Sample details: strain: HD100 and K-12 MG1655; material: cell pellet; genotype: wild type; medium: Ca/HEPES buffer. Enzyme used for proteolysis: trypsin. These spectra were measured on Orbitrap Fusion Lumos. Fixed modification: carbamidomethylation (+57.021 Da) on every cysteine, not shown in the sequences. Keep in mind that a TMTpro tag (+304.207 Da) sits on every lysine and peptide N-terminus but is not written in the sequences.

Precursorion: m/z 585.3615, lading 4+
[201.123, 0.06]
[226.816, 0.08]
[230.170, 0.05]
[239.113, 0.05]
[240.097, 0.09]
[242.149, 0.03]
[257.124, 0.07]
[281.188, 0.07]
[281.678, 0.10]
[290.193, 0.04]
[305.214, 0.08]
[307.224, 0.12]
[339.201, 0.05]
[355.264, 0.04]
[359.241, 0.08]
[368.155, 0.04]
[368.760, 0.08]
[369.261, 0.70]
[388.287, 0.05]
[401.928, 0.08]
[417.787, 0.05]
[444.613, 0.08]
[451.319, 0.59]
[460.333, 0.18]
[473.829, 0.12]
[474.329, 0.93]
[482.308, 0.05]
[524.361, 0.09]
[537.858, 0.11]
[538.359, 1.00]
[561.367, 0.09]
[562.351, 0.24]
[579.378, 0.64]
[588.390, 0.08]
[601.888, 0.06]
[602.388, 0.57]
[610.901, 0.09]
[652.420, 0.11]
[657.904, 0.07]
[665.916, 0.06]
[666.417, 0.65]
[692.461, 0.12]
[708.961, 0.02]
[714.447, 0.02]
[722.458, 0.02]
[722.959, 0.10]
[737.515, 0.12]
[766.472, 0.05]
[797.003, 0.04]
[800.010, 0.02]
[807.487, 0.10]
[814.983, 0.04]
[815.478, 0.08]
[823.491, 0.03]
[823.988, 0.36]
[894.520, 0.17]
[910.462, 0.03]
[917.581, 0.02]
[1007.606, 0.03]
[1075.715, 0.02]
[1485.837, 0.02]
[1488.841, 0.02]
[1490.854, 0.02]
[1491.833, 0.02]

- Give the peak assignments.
  y1 +K at 451.319 | y2 +Q at 579.378 | y2++ at 290.193 | y3 +I at 692.461 | y4 +D at 807.487 | y5 +S at 894.520 | y6 +L at 1007.606 | b1 +K at 737.515 | b1++ at 369.261 | b2++ +P at 417.787 | b3++ +I at 474.329 | b4 +Q at 1075.715 | b4++ at 538.359 | b5++ +Q at 602.388 | b6++ +Q at 666.417 | b7++ +L at 722.959 | b8++ +S at 766.472 | b9++ +D at 823.988 | y2-H2O at 561.367 | y2-NH3 at 562.351 | y2-NH3++ at 281.678 | b6-NH3++ at 657.904 | b7-NH3++ at 714.447 | b9-H2O++ at 814.983 | b9-NH3++ at 815.478 | LS internal at 201.123 | IQ internal at 242.149 | QQ internal at 257.124 | PIQ internal at 339.201 | tag ion at 305.214

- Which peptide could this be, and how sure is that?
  {"KPIQQQLSDIQK": 0.99}

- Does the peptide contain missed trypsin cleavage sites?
  No.